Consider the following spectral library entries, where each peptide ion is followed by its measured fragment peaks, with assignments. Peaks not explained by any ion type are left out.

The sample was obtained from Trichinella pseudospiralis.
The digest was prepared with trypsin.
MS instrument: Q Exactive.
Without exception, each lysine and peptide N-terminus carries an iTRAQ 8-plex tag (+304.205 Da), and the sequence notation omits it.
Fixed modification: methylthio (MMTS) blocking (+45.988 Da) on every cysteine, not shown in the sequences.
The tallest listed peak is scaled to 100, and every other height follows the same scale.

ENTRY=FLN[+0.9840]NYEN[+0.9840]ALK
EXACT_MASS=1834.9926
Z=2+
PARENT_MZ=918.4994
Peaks
> 136.075 22 immonium Y;
> 424.278 32 a1;
> 451.314 76 y1;
> 452.272 100 b1;
> 537.361 12 a2;
> 564.395 25 y2;
> 565.354 37 b2;
> 635.431 61 y3;
> 680.384 78 b3;
> 750.458 24 y4;
> 794.426 28 b4;
> 879.496 5 y5;
> 929.490 10 a5;
> 957.486 11 b5;
> 1086.542 17 b6;
> 1156.616 19 y7;
> 1184.540 5 b7-NH3;
> 1201.559 24 b7;
> 1254.584 4 b8-H2O;
> 1271.649 4 y8;
> 1272.612 20 b8;
> 1384.700 10 y9;
> 1385.686 13 b9
//
ID confidence: 99%

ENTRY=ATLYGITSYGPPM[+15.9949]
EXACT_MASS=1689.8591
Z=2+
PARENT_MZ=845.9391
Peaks
> 102.055 5 y1-CH4SO;
> 136.075 62 immonium Y;
> 166.054 12 y1;
> 199.108 28 y2-CH4SO;
> 245.095 4 y2-H2O;
> 252.134 8 internal-GPP;
> 263.105 91 y2;
> 296.159 33 y3-CH4SO;
> 360.157 100 y3;
> 376.245 36 b1;
> 417.178 24 y4;
> 459.282 13 b2-H2O;
> 477.294 24 b2;
> 562.379 10 a3;
> 572.368 13 b3-H2O;
> 590.377 31 b3;
> 725.445 3 a4;
> 753.444 17 b4;
> 810.459 36 b5;
> 895.551 9 a6;
> 923.547 21 b6;
> 1006.581 5 b7-H2O;
> 1024.597 8 b7;
> 1093.621 11 b8-H2O
//
ID confidence: 99%

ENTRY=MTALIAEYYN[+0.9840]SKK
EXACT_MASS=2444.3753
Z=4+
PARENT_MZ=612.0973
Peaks
> 102.055 15 immonium E;
> 104.053 3 immonium M;
> 136.075 100 immonium Y;
> 173.091 9 internal-TA;
> 201.086 16 internal-AE;
> 305.206 19 tag ion;
> 314.169 4 internal-IAE;
> 408.251 4 a1;
> 436.246 23 b1;
> 442.306 3 y2^2;
> 451.311 36 y1;
> 485.822 41 y3^2;
> 509.302 4 a2;
> 519.283 22 b2-H2O;
> 537.293 18 b2;
> 543.335 40 y4^2;
> 580.335 10 a3;
> 590.318 14 b3-H2O;
> 608.330 84 b3;
> 624.867 23 y5^2;
> 693.423 11 a4;
> 706.400 10 y6^2;
> 721.413 78 b4;
> 770.918 5 y7^2;
> 834.499 16 b5;
> 862.979 3 y9^2;
> 905.537 10 b6;
> 1034.573 9 b7;
> 1085.654 4 y4
//
ID confidence: 99%